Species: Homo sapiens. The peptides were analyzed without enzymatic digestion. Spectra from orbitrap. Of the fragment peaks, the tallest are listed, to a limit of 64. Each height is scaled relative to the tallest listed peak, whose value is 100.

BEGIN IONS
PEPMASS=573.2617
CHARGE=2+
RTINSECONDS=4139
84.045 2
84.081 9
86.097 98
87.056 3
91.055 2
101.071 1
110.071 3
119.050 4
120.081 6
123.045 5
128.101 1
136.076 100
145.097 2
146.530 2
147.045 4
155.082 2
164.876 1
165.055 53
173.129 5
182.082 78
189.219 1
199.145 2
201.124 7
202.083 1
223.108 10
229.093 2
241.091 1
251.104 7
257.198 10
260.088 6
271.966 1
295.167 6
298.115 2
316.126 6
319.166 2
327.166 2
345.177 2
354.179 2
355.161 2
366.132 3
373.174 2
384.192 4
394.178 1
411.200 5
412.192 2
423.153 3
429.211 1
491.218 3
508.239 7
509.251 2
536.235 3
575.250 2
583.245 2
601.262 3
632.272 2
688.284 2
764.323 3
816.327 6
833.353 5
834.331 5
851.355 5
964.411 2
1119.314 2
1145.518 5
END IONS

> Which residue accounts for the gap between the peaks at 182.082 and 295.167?
That is a gap of 113.085, so it matches leucine or isoleucine (L/I) (residue mass 113.084).

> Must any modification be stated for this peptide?
No, there is none to report.

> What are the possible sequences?
YSDGLGGNSLY
Assignment confidence: 99%

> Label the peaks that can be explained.
86.097: imm(L/I)
87.056: imm(N)
136.076: imm(Y)
173.129: internal-SL-CO
182.082: y1
201.124: internal-SL
202.083: internal-NS
223.108: a2
229.093: internal-GGN
251.104: b2
260.088: internal-SDG
295.167: y2
316.126: internal-GGNS
366.132: b3
373.174: internal-SDGL
423.153: b4
508.239: a5
536.235: b5
575.250: b6-H2O
632.272: b7-H2O
764.323: b8
833.353: b9-H2O
834.331: b9-NH3
851.355: b9
1145.518: p

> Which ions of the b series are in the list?
b2, b3, b4, b5, b8 and b9.